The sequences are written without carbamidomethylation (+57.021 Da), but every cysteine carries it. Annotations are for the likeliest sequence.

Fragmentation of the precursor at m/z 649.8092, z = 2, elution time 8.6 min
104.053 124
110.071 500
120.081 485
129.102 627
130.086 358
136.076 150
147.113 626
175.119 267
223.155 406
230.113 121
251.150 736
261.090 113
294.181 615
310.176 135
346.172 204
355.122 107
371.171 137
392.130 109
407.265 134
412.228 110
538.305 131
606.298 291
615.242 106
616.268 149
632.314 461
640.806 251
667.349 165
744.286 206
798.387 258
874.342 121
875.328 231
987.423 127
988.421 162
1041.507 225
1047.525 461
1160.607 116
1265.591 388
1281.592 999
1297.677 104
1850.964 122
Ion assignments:
| m/z | ion |
|---|---|
| 104.05 | immonium M |
| 120.08 | immonium F |
| 129.10 | y1-H2O |
| 130.09 | y1-NH3 |
| 147.11 | y1 |
| 230.11 | a2 |
| 261.09 | internal ME |
| 294.18 | y2 |
| 355.12 | b3-H2O |
| 392.13 | internal MEM |
| 407.27 | y3 |
| 538.31 | y4 |
| 615.24 | b5-NH3 |
| 640.81 | parent-H2O++ |
| 667.35 | y5 |
| 744.29 | b6-NH3 |
| 798.39 | y6 |
| 874.34 | b7-H2O |
| 875.33 | b7-NH3 |
| 987.42 | b8-H2O |
| 1041.51 | y8 |
Interpretation: QEDKMEMLFK, near certain
Mods: none
Monoisotopic mass: 1297.6046 Da
Precursor neutral mass: 1297.604 Da

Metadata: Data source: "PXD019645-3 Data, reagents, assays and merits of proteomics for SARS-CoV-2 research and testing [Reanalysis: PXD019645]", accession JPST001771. Recorded for this sample: material: cells. The proteins underwent trypsin digestion. The instrument in this experiment was Orbitrap Fusion Lumos.